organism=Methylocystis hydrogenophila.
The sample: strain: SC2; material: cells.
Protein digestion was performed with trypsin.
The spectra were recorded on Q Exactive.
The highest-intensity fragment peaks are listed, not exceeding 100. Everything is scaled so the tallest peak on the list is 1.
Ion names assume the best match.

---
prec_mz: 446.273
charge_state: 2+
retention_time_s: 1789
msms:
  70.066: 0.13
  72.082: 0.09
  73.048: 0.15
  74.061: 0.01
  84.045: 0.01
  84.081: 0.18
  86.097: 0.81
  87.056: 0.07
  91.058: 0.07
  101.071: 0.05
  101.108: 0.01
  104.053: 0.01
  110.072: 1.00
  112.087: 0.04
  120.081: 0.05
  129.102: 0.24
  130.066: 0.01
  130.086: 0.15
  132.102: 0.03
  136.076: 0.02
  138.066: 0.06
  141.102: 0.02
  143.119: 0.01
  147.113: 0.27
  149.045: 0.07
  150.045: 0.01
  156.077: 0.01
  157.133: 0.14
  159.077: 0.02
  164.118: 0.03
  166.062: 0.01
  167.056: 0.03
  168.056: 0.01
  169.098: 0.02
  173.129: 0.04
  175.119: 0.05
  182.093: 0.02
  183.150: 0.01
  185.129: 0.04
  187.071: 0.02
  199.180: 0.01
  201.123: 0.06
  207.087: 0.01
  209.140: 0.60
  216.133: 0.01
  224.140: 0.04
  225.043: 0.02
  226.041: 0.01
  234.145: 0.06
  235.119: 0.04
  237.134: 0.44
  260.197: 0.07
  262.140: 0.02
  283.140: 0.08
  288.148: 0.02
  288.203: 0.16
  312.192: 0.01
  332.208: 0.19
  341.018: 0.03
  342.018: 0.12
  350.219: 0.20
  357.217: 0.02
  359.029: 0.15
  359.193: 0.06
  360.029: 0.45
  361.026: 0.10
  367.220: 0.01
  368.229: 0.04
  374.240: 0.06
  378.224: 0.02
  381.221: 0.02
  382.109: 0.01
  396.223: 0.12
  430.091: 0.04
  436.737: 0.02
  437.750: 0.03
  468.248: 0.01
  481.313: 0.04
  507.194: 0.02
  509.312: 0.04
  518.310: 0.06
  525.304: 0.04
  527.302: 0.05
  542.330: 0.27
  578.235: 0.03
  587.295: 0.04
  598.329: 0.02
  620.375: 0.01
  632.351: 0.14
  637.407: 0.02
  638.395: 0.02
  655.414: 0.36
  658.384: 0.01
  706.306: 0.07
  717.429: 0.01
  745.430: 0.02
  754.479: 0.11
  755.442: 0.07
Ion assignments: 147.113 = y1 +K, 260.197 = y2 +L, 374.240 = y3 +N, 542.330 = y5 +PA, 655.414 = y6 +L, 754.479 = y7 +V, 237.134 = b2 +HV, 350.219 = b3 +L, 224.140 = b4^2+ +P, 518.310 = b5 +A, 632.351 = b6 +N, 745.430 = b7 +L, 129.102 = y1-18, 130.086 = y1-17, 357.217 = y3-17, 525.304 = y5-17, 332.208 = b3-18, 209.140 = a2, 141.102 = int PA-28, 169.098 = int PA, 283.140 = int PAN, 396.223 = int LPAN, 70.066 = immonium P, 72.082 = immonium V, 84.081 = immonium K-17, 86.097 = immonium L/I, 87.056 = immonium N, 101.108 = immonium K, 110.072 = immonium H
Best match: HVLPANLK, probability 99%
Mods: none | Chemical formula: C41H70N12O10 | Share of listed intensity explained: 66% | Bond coverage: 7 of 7 | From protein: D-alanine--D-alanine ligase (ddl, A0A3G8M4P1) | Residues: 217-224 | Order taken from the database: none